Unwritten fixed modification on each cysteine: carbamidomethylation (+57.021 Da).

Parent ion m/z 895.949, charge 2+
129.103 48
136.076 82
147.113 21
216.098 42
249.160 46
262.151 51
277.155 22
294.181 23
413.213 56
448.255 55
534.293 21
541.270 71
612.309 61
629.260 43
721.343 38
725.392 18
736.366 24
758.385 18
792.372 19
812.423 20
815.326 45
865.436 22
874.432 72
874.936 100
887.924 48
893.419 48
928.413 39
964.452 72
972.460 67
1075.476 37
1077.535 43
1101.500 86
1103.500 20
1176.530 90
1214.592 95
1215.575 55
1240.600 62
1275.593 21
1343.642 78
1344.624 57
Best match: [Carbamyl]-IYKEIECSIAGAHEK (prob. 90%)
Molecular formula: C77H123N21O26S
Explained intensity: 41%
Bond coverage: 11 of 14
Protein's organism: Homo sapiens
Precursor neutral mass: 1789.883 Da
Stretches of unproven order: I1-Y2, G11-A12, H13-E14
Peak identities:
147.113 → y1
413.213 → y3
541.270 → y5
612.309 → y6
725.392 → y7
812.423 → y8
972.460 → y9
1101.500 → y10
1214.592 → y11
1343.642 → y12
736.366 → y13^2+
448.255 → b3
129.103 → a1
534.293 → int. YKEI
136.076 → Imm-Y

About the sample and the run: In terms of species, the sample is from Homo sapiens. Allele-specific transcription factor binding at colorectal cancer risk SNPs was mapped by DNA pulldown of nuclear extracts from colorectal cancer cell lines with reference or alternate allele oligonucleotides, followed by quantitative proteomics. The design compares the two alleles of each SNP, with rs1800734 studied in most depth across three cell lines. The sample: strain: LoVo. Digestion protease: trypsin. Method used for fragmentation: HCD.